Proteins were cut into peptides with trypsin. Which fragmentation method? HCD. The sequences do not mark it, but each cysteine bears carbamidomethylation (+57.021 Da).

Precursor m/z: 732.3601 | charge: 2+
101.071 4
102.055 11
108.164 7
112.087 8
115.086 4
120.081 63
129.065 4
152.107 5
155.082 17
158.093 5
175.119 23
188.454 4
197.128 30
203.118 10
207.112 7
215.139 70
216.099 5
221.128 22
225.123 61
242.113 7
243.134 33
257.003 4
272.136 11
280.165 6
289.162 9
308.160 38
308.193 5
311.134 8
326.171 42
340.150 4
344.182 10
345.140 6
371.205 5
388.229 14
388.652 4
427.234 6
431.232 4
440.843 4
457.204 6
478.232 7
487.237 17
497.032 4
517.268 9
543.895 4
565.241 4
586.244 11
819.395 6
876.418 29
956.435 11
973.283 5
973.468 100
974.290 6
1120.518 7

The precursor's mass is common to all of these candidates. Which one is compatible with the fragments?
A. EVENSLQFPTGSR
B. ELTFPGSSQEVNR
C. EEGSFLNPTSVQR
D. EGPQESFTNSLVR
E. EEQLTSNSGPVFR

B, ELTFPGSSQEVNR. Matched b and y ion counts: 2 for A, 10 for B, 1 for C, 1 for D and 1 for E.

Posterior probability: 0.99
Fragment annotation:
- y9, 973.468
- a2, 215.139
- Imm-F, 120.081
- b2-H2O, 225.123
- b3-H2O, 326.171
- b2, 243.134
- y8, 876.418
- y1, 175.119
- y9²⁺, 487.237
- int. PG, 155.082
- y3, 388.229
- int. PGSSQE, 586.244
- a1, 102.055
- y2-NH3, 272.136
- y9-NH3, 956.435
- b3, 344.182
- y2, 289.162
- y4, 517.268
- Imm-R-NH3, 112.087
- int. PGS, 242.113
- y9-H2O²⁺, 478.232
- int. PGSSQ, 457.204
- b8, 819.395
- int. SQE, 345.140
- y1-NH3, 158.093
- y3-NH3, 371.205
- int. SQ, 216.099
- Imm-Q, 101.071